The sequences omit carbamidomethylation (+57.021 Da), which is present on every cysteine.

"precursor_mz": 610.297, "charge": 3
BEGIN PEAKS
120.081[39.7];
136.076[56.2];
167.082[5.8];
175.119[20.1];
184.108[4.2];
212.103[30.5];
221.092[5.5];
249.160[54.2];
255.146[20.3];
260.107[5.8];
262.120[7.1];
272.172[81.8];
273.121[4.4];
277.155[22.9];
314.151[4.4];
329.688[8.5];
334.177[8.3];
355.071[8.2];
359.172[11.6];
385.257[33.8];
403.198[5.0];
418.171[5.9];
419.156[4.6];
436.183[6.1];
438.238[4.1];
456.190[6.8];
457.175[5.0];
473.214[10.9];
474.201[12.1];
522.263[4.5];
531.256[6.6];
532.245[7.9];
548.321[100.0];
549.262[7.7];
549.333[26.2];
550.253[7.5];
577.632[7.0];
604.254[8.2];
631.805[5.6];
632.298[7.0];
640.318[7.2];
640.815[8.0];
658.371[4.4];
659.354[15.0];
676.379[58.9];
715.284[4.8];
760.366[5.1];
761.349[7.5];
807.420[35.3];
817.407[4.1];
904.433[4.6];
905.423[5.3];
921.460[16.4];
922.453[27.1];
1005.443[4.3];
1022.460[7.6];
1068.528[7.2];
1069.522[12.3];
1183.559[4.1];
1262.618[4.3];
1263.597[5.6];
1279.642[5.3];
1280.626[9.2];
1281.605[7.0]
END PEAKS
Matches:
1. IYGSQPNFN[Deamidated]MQYIPR (70%)
2. IYGSQPN[Deamidated]FNMQYIPR (25%)
The doubt is over which residue is modified.
Protein match: Cytoplasmic tyrosine-protein kinase BMX (BMX, P51813)
Matched peaks, assuming the first:
BEGIN PEAKS
120.081[39.7] (immonium F);
136.076[56.2] (immonium Y);
167.082[5.8] (?);
175.119[20.1] (y1);
184.108[4.2] (PN-CO internal);
212.103[30.5] (PN internal);
221.092[5.5] (YG internal);
249.160[54.2] (a2);
255.146[20.3] (y2-NH3);
260.107[5.8] (MQ internal);
262.120[7.1] (NF internal);
272.172[81.8] (y2);
273.121[4.4] (GSQ internal);
277.155[22.9] (b2);
314.151[4.4] (?);
329.688[8.5] (?);
334.177[8.3] (b3);
355.071[8.2] (?);
359.172[11.6] (PNF internal);
385.257[33.8] (y3);
403.198[5.0] (b4-H2O);
418.171[5.9] (?);
419.156[4.6] (?);
436.183[6.1] (YGSQ internal);
438.238[4.1] (?);
456.190[6.8] (?);
457.175[5.0] (?);
473.214[10.9] (?);
474.201[12.1] (PNFN[Deamidated] internal);
522.263[4.5] (?);
531.256[6.6] (b5-H2O);
532.245[7.9] (b5-NH3);
548.321[100.0] (y4);
549.262[7.7] (?);
549.333[26.2] (?);
550.253[7.5] (?);
577.632[7.0] (?);
604.254[8.2] (?);
631.805[5.6] (?);
632.298[7.0] (y10-NH3++);
640.318[7.2] (?);
640.815[8.0] (y10++);
658.371[4.4] (?);
659.354[15.0] (y5-NH3);
676.379[58.9] (y5);
715.284[4.8] (?);
760.366[5.1] (b7);
761.349[7.5] (?);
807.420[35.3] (y6);
817.407[4.1] (?);
904.433[4.6] (?);
905.423[5.3] (y7-NH3);
921.460[16.4] (?);
922.453[27.1] (y7);
1005.443[4.3] (?);
1022.460[7.6] (b9);
1068.528[7.2] (?);
1069.522[12.3] (y8);
1183.559[4.1] (y9);
1262.618[4.3] (?);
1263.597[5.6] (y10-NH3);
1279.642[5.3] (?);
1280.626[9.2] (?);
1281.605[7.0] (?)
END PEAKS

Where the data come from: organism=Homo sapiens. Proteolysis was carried out with trypsin. The experiment used HCD for fragmentation.